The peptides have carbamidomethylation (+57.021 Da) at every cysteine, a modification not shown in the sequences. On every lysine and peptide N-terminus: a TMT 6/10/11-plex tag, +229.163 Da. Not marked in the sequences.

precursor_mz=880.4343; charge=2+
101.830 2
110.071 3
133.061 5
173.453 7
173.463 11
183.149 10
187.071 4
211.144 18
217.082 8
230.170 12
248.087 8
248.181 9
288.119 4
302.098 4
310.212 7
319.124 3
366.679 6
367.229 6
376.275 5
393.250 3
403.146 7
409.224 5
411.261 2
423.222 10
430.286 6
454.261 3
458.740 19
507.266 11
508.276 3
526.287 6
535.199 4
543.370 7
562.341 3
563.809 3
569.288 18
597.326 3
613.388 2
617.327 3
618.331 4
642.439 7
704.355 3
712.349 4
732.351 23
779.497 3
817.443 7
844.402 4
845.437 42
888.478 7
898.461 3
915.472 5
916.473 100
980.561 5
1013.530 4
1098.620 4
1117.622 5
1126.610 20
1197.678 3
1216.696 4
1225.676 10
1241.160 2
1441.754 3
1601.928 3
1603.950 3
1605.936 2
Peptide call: HSDYLAPLVTDADN (99%)
Mods: only the fixed ones
Elemental formula: C74[13C]4H119N18[15N]O27
Precursor mass error: -4.9 ppm
Intensity explained: 72%
Backbone bonds with an ion: 12 of 13
Protein match: Ciliary microtubule associated protein 1B (CIMAP1B, A8MYP8)
Taxon: Homo sapiens
Fragment assignments:
m/z 110.07: H immonium
m/z 133.06: y1
m/z 183.15: internal PL-CO
m/z 187.07: internal DA
m/z 211.14: internal PL
m/z 217.08: internal TD
m/z 230.17: whole tag
m/z 248.09: y2
m/z 288.12: internal TDA
m/z 302.10: y3-NH3
m/z 310.21: internal PLV
m/z 319.12: y3
m/z 367.23: b1
m/z 403.15: internal TDAD
m/z 411.26: internal PLVT
m/z 454.26: b2
m/z 507.27: b7^2
m/z 526.29: internal PLVTD
m/z 535.20: y5
m/z 563.81: b8^2
m/z 569.29: b3
m/z 597.33: internal PLVTDA
m/z 704.36: a4
m/z 732.35: b4
m/z 817.44: a5
m/z 844.40: y8
m/z 845.44: b5
m/z 888.48: a6
m/z 898.46: b6-H2O
m/z 916.47: b6
m/z 1013.53: b7
m/z 1098.62: a8
m/z 1126.61: b8
m/z 1197.68: a9
m/z 1225.68: b9
m/z 1441.75: b11

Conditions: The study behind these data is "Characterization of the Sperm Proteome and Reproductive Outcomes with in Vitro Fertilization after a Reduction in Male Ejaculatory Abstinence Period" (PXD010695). Taxon: Homo sapiens. Conditions of this sample: material: sperm from semen; clinical group: normal. The digest was prepared with trypsin. Precursors were fragmented using HCD; instrument: Orbitrap Fusion.